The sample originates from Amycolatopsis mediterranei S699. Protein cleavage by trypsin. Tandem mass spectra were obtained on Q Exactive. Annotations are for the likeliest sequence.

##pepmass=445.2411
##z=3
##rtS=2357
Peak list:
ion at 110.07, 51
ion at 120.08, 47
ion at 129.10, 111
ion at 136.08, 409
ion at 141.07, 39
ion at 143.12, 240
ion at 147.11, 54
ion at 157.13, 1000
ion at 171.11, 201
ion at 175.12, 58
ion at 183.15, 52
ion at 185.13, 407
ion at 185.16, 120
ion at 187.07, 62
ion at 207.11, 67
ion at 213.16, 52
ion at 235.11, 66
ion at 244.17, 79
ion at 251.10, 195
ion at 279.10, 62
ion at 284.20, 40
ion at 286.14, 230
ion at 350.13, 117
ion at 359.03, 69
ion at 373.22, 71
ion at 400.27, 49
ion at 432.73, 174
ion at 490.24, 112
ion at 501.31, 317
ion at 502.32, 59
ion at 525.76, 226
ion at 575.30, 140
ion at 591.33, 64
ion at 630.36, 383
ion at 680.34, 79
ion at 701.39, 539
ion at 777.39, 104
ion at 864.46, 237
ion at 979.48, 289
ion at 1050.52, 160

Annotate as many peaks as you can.
147.11: y1, 244.17: y2, 400.27: y3, 501.31: y4, 630.36: y5, 701.39: y6, 864.46: y7, 432.73: y7++, 979.48: y8, 490.24: y8++, 1050.52: y9, 525.76: y9++, 575.30: y10++, 185.13: b2, 284.20: b3, 129.10: y1-H2O, 157.13: a2, 143.12: int. VA-CO, 171.11: int. VA, 185.16: int. LV-CO, 187.07: int. AD, 207.11: int. YA-CO, 213.16: int. LV, 235.11: int. YA, 251.10: int. DY-CO, 279.10: int. DY, 286.14: int. VAD, 350.13: int. ADY, 136.08: imm. Y

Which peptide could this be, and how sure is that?
ALVADYAETRPK
Probability: 0.99
Other candidates: nothing close

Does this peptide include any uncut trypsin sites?
The peptide contains none.

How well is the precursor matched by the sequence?
Expected m/z 445.2419; deviation -1.7 ppm.